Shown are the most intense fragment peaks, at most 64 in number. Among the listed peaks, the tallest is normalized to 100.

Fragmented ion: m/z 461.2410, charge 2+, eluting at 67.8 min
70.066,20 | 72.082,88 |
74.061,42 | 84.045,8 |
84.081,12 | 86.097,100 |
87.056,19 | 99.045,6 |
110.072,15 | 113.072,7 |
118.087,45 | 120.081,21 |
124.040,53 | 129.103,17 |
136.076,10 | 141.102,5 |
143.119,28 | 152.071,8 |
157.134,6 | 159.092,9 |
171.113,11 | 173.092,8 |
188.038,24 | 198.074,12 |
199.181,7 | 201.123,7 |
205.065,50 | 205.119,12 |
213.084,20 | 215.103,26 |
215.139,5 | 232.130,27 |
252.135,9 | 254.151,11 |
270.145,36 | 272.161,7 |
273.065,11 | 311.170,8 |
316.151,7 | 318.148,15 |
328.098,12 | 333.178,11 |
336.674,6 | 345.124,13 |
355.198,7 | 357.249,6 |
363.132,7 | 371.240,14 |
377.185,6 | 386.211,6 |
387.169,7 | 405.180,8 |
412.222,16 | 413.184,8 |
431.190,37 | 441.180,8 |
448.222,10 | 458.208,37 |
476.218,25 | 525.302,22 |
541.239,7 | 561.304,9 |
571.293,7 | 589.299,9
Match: GM[Oxidation]LSAITNV (99%)
PTMs: oxidation on M2; Elemental formula: C38H68N10O14S; Precursor error: +4.0 ppm; Cleavages seen: 7 of 8; From protein: Protein NOXP20 (FAM114A1, Q8IWE2); Protein positions: 207-215; Organism: Homo sapiens; Observed mass: 920.467 Da; Order taken from the database: G1-M2
Peak labels:
70.066,20 none | 72.082,88 V immonium |
74.061,42 T immonium | 84.045,8 none |
84.081,12 none | 86.097,100 L/I immonium |
87.056,19 N immonium | 99.045,6 none |
110.072,15 none | 113.072,7 none |
118.087,45 y1 | 120.081,21 none |
124.040,53 none | 129.103,17 none |
136.076,10 none | 141.102,5 none |
143.119,28 none | 152.071,8 none |
157.134,6 none | 159.092,9 none |
171.113,11 none | 173.092,8 none |
188.038,24 none | 198.074,12 none |
199.181,7 none | 201.123,7 int(LS) |
205.065,50 b2 | 205.119,12 none |
213.084,20 none | 215.103,26 y2-NH3 |
215.139,5 int(IT) | 232.130,27 y2 |
252.135,9 none | 254.151,11 b3-CH4SO |
270.145,36 none | 272.161,7 int(LSA) |
273.065,11 none | 311.170,8 none |
316.151,7 y3-NH3 | 318.148,15 b3 |
328.098,12 none | 333.178,11 y3 |
336.674,6 none | 345.124,13 none |
355.198,7 none | 357.249,6 none |
363.132,7 none | 371.240,14 none |
377.185,6 a4 | 386.211,6 none |
387.169,7 b4-H2O | 405.180,8 b4 |
412.222,16 b5-CH4SO | 413.184,8 none |
431.190,37 none | 441.180,8 none |
448.222,10 a5 | 458.208,37 b5-H2O |
476.218,25 b5 | 525.302,22 b6-CH4SO |
541.239,7 none | 561.304,9 a6 |
571.293,7 b6-H2O | 589.299,9 b6

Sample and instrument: Biological source: Homo sapiens. The sample: extract: MHC class I immunoprecipitated peptides. No protease digestion was performed before the peptides were measured. The peptides were measured on orbitrap.